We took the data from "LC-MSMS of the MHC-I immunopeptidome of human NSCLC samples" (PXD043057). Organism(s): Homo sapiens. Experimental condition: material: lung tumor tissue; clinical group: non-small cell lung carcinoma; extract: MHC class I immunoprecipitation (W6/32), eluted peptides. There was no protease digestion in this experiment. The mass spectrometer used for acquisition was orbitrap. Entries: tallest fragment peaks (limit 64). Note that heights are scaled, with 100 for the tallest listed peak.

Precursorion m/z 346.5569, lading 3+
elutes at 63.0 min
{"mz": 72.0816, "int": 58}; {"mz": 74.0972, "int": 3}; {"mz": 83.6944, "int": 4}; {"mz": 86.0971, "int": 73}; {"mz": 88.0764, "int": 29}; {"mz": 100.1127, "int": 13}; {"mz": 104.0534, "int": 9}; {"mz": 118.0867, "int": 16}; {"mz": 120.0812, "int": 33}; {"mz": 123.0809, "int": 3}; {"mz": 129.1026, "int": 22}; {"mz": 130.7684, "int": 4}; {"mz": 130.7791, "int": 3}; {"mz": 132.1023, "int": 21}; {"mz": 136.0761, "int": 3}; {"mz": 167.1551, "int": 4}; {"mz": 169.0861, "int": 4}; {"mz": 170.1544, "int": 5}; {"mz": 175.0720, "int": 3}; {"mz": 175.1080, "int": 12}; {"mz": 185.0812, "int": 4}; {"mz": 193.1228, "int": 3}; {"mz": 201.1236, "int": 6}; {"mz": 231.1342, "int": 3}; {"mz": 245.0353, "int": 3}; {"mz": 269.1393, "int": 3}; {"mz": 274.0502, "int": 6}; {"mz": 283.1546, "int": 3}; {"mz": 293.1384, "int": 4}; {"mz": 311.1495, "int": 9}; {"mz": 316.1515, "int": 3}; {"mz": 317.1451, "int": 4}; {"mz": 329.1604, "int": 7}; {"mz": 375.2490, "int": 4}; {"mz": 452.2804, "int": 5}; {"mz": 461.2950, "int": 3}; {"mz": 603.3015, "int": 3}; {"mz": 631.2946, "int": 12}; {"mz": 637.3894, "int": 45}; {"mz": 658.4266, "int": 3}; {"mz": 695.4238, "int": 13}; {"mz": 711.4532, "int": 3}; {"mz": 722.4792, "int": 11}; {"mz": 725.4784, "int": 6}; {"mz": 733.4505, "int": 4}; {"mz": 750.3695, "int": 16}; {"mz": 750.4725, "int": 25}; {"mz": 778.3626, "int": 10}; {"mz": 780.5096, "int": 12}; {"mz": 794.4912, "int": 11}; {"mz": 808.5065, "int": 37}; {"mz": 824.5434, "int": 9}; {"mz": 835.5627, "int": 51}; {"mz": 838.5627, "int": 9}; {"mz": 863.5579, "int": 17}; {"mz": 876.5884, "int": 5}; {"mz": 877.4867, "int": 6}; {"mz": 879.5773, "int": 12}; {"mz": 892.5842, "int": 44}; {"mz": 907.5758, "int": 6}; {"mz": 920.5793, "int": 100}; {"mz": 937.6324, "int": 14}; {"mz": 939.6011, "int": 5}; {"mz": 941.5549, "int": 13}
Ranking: {"RPNLRLIGV": 0.90}
Modified residues: none
Elemental formula: C46H84N16O11
Calculated mass: 1036.6505 Da
Precursor error: -1.6 ppm
Matched intensity: 52%
Protein's organism: Homo sapiens
Observed mass: 1036.649 Da
Identified fragments:
- immonium V, 72.0816
- immonium L/I, 86.0971
- y1, 118.0867
- y2, 175.1080
- b8-NH3++, 452.2804
- b5, 637.3894
- a6, 722.4792
- b6-NH3, 733.4505
- b6, 750.4725
- a7, 835.5627
- b7, 863.5579
- a8, 892.5842
- b8, 920.5793